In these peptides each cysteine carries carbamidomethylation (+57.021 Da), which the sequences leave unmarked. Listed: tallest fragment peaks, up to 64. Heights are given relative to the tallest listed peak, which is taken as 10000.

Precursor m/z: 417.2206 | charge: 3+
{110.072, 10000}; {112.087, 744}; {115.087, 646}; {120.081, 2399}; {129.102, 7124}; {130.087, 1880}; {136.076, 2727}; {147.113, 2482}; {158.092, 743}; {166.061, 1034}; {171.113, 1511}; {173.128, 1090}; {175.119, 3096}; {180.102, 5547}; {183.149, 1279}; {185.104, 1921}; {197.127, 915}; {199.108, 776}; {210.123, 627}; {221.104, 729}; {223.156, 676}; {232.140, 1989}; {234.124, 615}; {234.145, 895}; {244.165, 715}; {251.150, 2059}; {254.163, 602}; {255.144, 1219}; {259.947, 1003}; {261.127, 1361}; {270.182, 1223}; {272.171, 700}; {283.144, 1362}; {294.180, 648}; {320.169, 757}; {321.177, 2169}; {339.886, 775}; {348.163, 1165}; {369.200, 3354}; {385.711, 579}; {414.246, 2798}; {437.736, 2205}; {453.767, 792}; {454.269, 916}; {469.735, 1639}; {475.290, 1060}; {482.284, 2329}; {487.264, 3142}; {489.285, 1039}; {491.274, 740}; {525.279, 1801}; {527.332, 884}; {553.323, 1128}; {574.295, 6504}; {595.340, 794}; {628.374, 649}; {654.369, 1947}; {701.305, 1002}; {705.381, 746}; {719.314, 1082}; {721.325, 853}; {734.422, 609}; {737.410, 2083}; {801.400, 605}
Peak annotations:
175.119	y1 +R
232.140	y2 +G
369.200	y3 +H
185.104	y3²⁺
482.284	y4 +L
553.323	y5 +A
654.369	y6 +T
801.400	y7 +M[Oxidation]
469.735	y8²⁺ +H
199.108	b2 +TP
158.092	y1-NH3
737.410	y7-CH4SO
437.736	y8-CH4SO²⁺
294.180	b3-H2O
171.113	a2
110.072	imm(H)
112.087	imm(R-NH3)
Possible peptides:
1. TPLHM[Oxidation]TALHGR | almost certain, 99%
Error: +0.2 ppm; Matched intensity: 34%; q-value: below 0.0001; Protein: Serine/threonine-protein phosphatase 6 regulatory ankyrin repeat subunit A (ANKRD28, O15084); Location: 308-318; Stretches of unproven order: T1-P2

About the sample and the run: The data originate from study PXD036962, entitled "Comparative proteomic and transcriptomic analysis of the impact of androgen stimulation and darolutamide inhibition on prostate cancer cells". Taxonomy: Homo sapiens. The sample was digested using trypsin. MS/MS on Q Exactive Plus, fragmentation by HCD.